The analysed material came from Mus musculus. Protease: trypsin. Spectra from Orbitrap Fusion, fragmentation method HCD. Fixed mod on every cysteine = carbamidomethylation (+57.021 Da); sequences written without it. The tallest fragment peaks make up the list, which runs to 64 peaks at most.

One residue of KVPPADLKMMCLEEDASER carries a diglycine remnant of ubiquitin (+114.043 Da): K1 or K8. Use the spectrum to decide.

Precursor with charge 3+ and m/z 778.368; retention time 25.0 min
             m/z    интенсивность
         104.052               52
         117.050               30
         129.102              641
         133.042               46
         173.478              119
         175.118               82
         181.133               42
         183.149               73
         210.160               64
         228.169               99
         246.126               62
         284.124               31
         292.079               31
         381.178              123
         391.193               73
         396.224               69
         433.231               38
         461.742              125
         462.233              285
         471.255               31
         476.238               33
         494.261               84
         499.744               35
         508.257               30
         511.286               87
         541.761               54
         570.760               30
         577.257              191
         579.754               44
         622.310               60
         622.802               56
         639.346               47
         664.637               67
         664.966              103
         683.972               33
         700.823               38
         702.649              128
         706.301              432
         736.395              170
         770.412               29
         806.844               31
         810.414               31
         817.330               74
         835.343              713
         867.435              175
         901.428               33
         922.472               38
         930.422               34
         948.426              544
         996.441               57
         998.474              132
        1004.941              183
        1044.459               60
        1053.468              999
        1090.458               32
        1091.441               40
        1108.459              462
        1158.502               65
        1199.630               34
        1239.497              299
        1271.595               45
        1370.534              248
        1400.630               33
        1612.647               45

KVPPADLK(+114.04)MMCLEEDASER, with K8 as the site. b2 at 228.169, y16 2+ at 1004.941 and y17 2+ at 1053.468 will fit K8 but will not fit K1.

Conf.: 99%
Annotation:
104.05 → imm(M)
133.04 → imm(C(cam))
175.12 → y1
210.16 → b2-H2O
228.17 → b2
284.12 → internal-PAD
292.08 → internal-MC
381.18 → internal-PPAD
391.19 → y3
462.23 → y4
471.26 → internal-DLK(+114.04)
494.26 → internal-PPADL
577.26 → y5
639.35 → internal-PADLK(+114.04)
702.65 → y17 3+
706.30 → y6
736.40 → internal-PPADLK(+114.04)
806.84 → y12 2+
817.33 → y7-H2O
835.34 → y7
930.42 → y8-H2O
948.43 → y8
1004.94 → y16 2+
1044.46 → y17-H2O 2+
1053.47 → y17 2+
1090.46 → y9-H2O
1091.44 → y9-NH3
1108.46 → y9
1239.50 → y10
1370.53 → y11